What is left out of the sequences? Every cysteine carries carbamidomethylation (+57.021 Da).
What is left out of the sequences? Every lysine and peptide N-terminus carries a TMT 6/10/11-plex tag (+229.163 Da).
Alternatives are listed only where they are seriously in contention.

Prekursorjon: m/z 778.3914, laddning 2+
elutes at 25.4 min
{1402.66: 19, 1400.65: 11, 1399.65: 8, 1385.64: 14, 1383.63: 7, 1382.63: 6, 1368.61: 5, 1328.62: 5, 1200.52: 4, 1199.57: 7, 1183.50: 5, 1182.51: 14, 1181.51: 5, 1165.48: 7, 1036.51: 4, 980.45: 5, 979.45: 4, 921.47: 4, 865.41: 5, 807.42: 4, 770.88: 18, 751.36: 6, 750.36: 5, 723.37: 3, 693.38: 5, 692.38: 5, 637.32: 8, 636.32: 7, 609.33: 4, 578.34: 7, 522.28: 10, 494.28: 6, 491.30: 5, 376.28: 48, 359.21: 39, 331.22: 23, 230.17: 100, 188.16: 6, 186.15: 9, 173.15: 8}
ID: EYNNNNSDK (0.99)
Mods: only the fixed ones | Explained intensity: 55% | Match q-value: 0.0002 | Protein: asparagine--tRNA ligase (PF3D7_0211800, O96198) | Residues: 73-81
Peaks accounted for:
| m/z | ion |
|---|---|
| 376.28 | y1 |
| 491.30 | y2 |
| 578.34 | y3 |
| 692.38 | y4 |
| 359.21 | b1 |
| 522.28 | b2 |
| 636.32 | b3 |
| 750.36 | b4 |
| 331.22 | a1 |
| 494.28 | a2 |
| 230.17 | cleaved tag |

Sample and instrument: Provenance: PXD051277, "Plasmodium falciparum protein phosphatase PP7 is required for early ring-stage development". The specimen is from Plasmodium falciparum 3D7. Experimental condition: strain: 3D7 DiCre PP7-HA:loxP; material: schizonts (saponin-lysed parasite pellet); medium: RPMI 1640 with Albumax II in human erythrocytes; extract: SMOAC phosphopeptide enrichment, basic reversed-phase fractionation; tmt channels: vehicle (DMSO) vs rapamycin-induced PP7 disruption, 5 each; fraction: fraction 4. Proteins were cut into peptides with trypsin. The mass spectrometer used was Orbitrap Eclipse, with HCD as the fragmentation method.